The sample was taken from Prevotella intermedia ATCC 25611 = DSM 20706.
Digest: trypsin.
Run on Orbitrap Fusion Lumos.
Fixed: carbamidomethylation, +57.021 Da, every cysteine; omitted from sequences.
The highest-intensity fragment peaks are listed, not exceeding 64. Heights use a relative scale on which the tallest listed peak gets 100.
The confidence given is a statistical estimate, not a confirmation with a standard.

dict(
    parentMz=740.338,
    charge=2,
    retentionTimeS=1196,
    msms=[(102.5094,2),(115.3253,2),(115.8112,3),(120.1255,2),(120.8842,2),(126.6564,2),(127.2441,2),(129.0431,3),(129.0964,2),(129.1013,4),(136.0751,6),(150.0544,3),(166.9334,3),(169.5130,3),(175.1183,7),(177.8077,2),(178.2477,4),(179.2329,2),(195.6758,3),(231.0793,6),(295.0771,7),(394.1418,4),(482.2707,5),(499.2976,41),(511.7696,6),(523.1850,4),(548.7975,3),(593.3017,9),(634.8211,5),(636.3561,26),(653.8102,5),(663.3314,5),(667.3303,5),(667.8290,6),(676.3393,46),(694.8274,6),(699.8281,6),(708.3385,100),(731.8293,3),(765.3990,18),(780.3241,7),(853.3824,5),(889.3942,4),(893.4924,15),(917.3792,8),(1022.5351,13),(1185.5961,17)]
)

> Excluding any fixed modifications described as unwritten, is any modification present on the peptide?
Yes, list oxidation on M1 and oxidation on M2.

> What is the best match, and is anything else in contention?
M[+15.9949]M[+15.9949]YEKEHPNIR
Chance of being right: 0.99
Runners-up: none in contention

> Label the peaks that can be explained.
136.08: Imm-Y
175.12: y(1)
231.08: b(2)-CH4SO
295.08: b(2)
394.14: b(3)-CH4SO
482.27: y(4)-NH3
499.30: y(4)
511.77: y(8)^2
523.19: b(4)-CH4SO
593.30: y(9)^2
636.36: y(5)
708.34: precursor-CH4SO^2
731.83: precursor-NH3^2
765.40: y(6)
780.32: b(6)-CH4SO
893.49: y(7)
917.38: b(7)-CH4SO
1022.54: y(8)
1185.60: y(9)

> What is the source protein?
Cell shape-determining protein MreB (mreB, A0A0S3ULS5), residues 65 to 75.

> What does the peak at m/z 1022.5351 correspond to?
The peak at m/z 1022.5351 comes from y(8), that is, the last 8 residues (EKEHPNIR), charge 1+.